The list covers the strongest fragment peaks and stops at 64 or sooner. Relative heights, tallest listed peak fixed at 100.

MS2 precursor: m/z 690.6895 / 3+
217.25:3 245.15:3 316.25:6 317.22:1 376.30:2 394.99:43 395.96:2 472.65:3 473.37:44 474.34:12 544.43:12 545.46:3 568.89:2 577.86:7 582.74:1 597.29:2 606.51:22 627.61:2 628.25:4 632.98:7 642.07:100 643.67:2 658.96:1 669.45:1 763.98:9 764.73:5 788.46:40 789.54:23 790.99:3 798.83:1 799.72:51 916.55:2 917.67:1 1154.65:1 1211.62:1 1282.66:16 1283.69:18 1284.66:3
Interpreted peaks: 376.30 (y1 +K[+229.1629]), 473.37 (y2 +P), 544.43 (y3 +A), 788.46 (y5 +PF), 394.99 (y5 2+), 916.55 (y7 +GA), 577.86 (b8 2+), 1211.62 (b9 +G), 606.51 (b9 2+), 1282.66 (b10 +A), 642.07 (b10 2+), 763.98 (b12 2+ +PF), 799.72 (b13 2+ +A), 568.89 (b8-H2O 2+), 632.98 (b10-H2O 2+), 474.34 (y2 iso1), 545.46 (y3 iso1), 789.54 (y5 iso1), 917.67 (y7 iso1)
Sequence: [+229.1629]-HTPDEDTEGAPFAPK[+229.1629]
Confidence in the match: 0.90
Modified residues: a TMT 6/10/11-plex tag on the N-terminus and a TMT 6/10/11-plex tag on K15
Chemical formula: C86[13C]8H142N20[15N]2O30
Monoisotopic mass: 2069.0471 Da
Precursor mass error: -0.2 ppm
Explained intensity: 87%
Backbone bonds with an ion: 6 of 14
Taxon: Paratrimastix pyriformis
Neutral mass: 2069.047 Da
Residues whose order the peaks leave open: H1-E8, P11-F12

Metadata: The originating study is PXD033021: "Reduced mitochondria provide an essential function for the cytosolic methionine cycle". Species of origin: Paratrimastix pyriformis. Sample conditions: material: cells; tmt channels: differential centrifugation subcellular fractions (LOPIT). Proteins were cut into peptides with trypsin. Spectra were recorded on Orbitrap Fusion using CID fragmentation. Fragments were measured at unit resolution, so match them within 0.5 m/z.